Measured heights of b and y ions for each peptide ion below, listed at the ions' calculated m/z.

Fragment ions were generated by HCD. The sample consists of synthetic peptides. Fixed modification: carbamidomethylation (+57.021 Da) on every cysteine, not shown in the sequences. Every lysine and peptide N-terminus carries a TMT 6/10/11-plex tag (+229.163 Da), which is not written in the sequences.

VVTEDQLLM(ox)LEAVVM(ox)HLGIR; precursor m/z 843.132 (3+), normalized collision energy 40
175.119, 100 "y1"
298.187, 20 "y5^2"
329.239, 170 "b1"
345.224, 110 "y3"
371.705, 10 "y6^2"
428.307, 290 "b2"
458.309, 80 "y4"
470.773, 10 "y8^2"
529.355, 210 "b3"
595.367, 150 "y5"
658.397, 340 "b4"
742.403, 50 "y6"
773.424, 569 "b5"
841.471, 70 "y7"
901.483, 999 "b6"
940.540, 50 "y8"
1011.577, 80 "y9"
1014.567, 480 "b7"
1127.651, 140 "b8"
1140.619, 60 "y10"
1253.703, 40 "y11"

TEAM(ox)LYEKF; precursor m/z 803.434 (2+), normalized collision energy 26
331.218, 250 "b1"
460.260, 500 "b2"
523.344, 500 "y2"
531.298, 250 "b3"
652.387, 250 "y3"
720.894, 999 "b8^2"
791.417, 250 "b5"
815.450, 500 "y4"
928.534, 250 "y5"
1083.523, 500 "b7"
1146.607, 250 "y7"
1275.649, 250 "y8"

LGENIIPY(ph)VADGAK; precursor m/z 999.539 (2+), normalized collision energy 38
343.254, 230 "b1"
376.276, 450 "y1"
400.276, 110 "b2"
447.313, 80 "y2"
504.334, 999 "y3"
529.318, 230 "b3"
565.278, 30 "y8^2"
619.361, 130 "y4"
643.361, 659 "b4"
756.445, 789 "b5"
789.467, 90 "y6"
869.529, 729 "b6"
1129.549, 480 "y8"
1209.612, 20 "b8"
1242.633, 90 "y9"
1494.744, 30 "b11"